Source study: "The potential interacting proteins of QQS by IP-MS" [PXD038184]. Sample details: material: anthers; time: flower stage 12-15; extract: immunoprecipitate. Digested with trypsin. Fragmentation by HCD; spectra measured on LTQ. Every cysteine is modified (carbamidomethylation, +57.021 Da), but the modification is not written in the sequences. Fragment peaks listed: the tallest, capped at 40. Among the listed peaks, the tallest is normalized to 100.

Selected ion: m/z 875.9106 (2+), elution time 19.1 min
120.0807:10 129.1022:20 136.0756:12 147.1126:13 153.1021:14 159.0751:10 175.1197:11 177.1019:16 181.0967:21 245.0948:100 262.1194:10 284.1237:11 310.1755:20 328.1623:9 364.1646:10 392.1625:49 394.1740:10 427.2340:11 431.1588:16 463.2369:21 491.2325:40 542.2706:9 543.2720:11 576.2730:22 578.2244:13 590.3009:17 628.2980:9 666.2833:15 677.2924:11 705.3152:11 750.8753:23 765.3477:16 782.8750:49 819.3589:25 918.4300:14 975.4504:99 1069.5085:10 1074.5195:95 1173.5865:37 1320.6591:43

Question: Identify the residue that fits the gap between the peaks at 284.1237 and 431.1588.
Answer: A gap of 147.0351 fits methionine (M) with oxidation, residue mass 147.0354.

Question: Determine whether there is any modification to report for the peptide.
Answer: Yep: oxidation on M4.

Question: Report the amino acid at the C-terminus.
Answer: Lysine, symbol K.

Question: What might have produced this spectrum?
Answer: DAPM[+15.9949]FVVGVNEHEYK (firm)

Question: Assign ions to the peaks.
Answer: immonium F (120.0807); y1-H2O (129.1022); immonium Y (136.0756); y1 (147.1126); a2 (159.0751); PM[+15.9949] internal (245.0948); b3 (284.1237); y2 (310.1755); PM[+15.9949]F internal (392.1625); b4 (431.1588); PM[+15.9949]FV internal (491.2325); y4 (576.2730); b5 (578.2244); PM[+15.9949]FVV internal (590.3009); b6 (677.2924); y5 (705.3152); y13-CH4SO++ (750.8753); y13++ (782.8750); y6 (819.3589); y7 (918.4300); y8 (975.4504); y9 (1074.5195); y10 (1173.5865); y11 (1320.6591)